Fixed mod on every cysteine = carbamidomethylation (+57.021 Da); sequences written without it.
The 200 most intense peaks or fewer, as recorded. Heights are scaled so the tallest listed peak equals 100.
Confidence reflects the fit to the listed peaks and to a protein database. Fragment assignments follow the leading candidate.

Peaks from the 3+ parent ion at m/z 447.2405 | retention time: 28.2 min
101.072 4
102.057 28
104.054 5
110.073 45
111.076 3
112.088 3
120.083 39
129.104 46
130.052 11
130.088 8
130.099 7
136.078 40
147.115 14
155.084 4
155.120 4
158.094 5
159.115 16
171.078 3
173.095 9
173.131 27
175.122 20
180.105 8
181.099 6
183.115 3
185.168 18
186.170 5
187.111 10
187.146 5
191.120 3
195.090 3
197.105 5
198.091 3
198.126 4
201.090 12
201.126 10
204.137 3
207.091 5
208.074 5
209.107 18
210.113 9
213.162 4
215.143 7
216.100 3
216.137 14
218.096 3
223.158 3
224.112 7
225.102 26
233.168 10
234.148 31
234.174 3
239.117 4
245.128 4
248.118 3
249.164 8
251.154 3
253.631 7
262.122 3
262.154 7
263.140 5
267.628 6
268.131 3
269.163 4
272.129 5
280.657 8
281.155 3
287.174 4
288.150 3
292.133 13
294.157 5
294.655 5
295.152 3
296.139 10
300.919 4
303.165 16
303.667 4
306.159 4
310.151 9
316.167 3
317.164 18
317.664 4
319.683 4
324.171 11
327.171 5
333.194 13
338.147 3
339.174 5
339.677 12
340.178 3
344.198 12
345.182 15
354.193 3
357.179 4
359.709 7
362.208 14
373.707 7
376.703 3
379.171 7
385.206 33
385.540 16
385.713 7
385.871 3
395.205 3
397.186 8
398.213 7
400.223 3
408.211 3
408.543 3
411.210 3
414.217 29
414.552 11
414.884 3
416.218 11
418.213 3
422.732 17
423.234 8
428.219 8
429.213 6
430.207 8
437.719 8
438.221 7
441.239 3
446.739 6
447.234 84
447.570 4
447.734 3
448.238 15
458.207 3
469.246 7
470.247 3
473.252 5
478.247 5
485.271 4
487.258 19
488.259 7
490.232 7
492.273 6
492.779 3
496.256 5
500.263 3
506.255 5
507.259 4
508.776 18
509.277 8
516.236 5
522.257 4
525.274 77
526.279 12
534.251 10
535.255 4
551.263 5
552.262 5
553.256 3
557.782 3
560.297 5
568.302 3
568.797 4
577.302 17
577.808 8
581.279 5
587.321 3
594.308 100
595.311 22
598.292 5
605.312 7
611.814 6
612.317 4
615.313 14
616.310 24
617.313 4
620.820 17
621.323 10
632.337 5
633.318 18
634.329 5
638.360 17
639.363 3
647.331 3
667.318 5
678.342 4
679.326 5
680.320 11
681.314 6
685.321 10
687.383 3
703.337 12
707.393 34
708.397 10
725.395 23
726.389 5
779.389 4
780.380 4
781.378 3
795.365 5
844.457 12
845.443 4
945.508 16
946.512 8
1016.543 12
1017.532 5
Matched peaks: 175.122 [y1] | 262.154 [y2] | 333.194 [y3] | 594.308 [y5] | 707.393 [y6] | 844.457 [y7] | 422.732 [y7++] | 945.508 [y8] | 473.252 [y8++] | 1016.543 [y9] | 508.776 [y9++] | 577.302 [y10++] | 385.206 [y10+++] | 620.820 [y11++] | 187.111 [b2] | 324.171 [b3] | 395.205 [b4] | 496.256 [b5] | 633.318 [b6] | 317.164 [b6++] | 373.707 [b7++] | 158.094 [y1-NH3] | 245.128 [y2-NH3] | 316.167 [y3-NH3] | 430.207 [y4-NH3] | 414.217 [y7-NH3++] | 500.263 [y9-NH3++] | 568.302 [y10-H2O++] | 568.797 [y10-NH3++] | 611.814 [y11-H2O++] | 306.159 [b3-H2O] | 478.247 [b5-H2O] | 615.313 [b6-H2O] | 159.115 [a2] | 441.239 [prec-H2O+++] | 296.139 [SHA internal] | 397.186 [SHAT internal] | 110.073 [imm H] | 112.088 [imm R-NH3] | 120.083 [imm F] | 111.076 [imm H isotope] | 317.664 [b6++ isotope] | 385.540 [y10+++ isotope] | 385.871 [y10+++ 2nd isotope] | 423.234 [y7++ isotope] | 509.277 [y9++ isotope] | 577.808 [y10++ isotope] | 595.311 [y5 isotope] | 612.317 [y11-H2O++ isotope] | 621.323 [y11++ isotope] | 708.397 [y6 isotope] | 946.512 [y8 isotope]
Top candidate: VSHATHLFNASR
Confidence in the match: high, 99%
Next best: none
Modifications: none | Explained intensity: 36% | Bonds covered: 10 of 11 | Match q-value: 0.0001 | Protein match: N-acetylglucosamine-6-phosphate deacetylase (nagA, A0A1D2LZL7) | Organism: Brochothrix thermosphacta | Precursor neutral mass: 1338.700 Da | Residues whose order the peaks leave open: F8-N9
Further peaks fit a co-eluting peptide: SKAEAESLYQSK/3 at m/z 447.57, with 147.115 [y1] | 216.137 [b2] | 234.148 [y2] | 287.174 [b3] | 362.208 [y3] | 416.218 [b4] | 487.258 [b5] | 525.274 [y4] | 638.360 [y5] | 703.337 [b7] | 725.395 [y6]

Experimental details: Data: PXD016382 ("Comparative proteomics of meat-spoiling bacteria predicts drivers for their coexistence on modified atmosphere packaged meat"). Conditions of this sample: material: bacterial cells; medium: meat simulation medium; time: exponential growth phase. Proteolysis was carried out with trypsin. Instrument used: Q Exactive HF-X. Fragmentation used: HCD.